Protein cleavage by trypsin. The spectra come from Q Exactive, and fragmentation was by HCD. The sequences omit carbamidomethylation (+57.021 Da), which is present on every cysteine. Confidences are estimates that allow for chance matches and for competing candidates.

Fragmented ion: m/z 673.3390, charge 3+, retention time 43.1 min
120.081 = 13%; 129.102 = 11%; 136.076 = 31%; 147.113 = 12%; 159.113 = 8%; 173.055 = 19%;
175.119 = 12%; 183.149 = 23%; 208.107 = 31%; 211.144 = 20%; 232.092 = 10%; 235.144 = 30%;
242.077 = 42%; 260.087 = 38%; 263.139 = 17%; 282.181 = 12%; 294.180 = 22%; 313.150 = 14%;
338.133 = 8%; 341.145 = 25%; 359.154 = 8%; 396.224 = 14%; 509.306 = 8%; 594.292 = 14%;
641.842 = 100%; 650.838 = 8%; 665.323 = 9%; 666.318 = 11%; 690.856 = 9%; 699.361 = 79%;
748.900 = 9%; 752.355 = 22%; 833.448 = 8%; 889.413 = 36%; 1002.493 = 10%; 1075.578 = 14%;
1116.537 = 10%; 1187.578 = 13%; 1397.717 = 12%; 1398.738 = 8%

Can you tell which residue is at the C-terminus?
Residue: lysine (K).

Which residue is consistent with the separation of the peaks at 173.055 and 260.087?
A gap of 87.032 fits serine (S), residue mass 87.032.

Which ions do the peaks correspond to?
imm. F (120.08), y1-H2O (129.10), imm. Y (136.08), y1 (147.11), b2 (173.06), PL-CO internal (183.15), PL internal (211.14), a3 (232.09), VY-CO internal (235.14), b3-H2O (242.08), b3 (260.09), VY internal (263.14), PLA internal (282.18), y2 (294.18), b4-H2O (341.15), b4 (359.15), PLAN internal (396.22), PLANI internal (509.31), y11(2+) (594.29), y12(2+) (650.84), y6 (665.32), y13(2+) (699.36), y14(2+) (748.90), y7 (752.36), y8 (889.41), y9 (1002.49), y10 (1116.54), y11 (1187.58), y13 (1397.72)

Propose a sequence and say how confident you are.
{"N(deam)GSVYVPLANIHSGQGEFK": 0.98}

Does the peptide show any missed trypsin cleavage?
No site was missed.

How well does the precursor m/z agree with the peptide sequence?
m/z calculated: 673.3374. Resulting error: +2.3 ppm.

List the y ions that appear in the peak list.
y1, y2, y6, y7, y8, y9, y10, y11, y12, y13 and y14.

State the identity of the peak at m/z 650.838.
What appears at m/z 650.838 is y12(2+), namely the last 12 residues (LANIHSGQGEFK), charge 2+.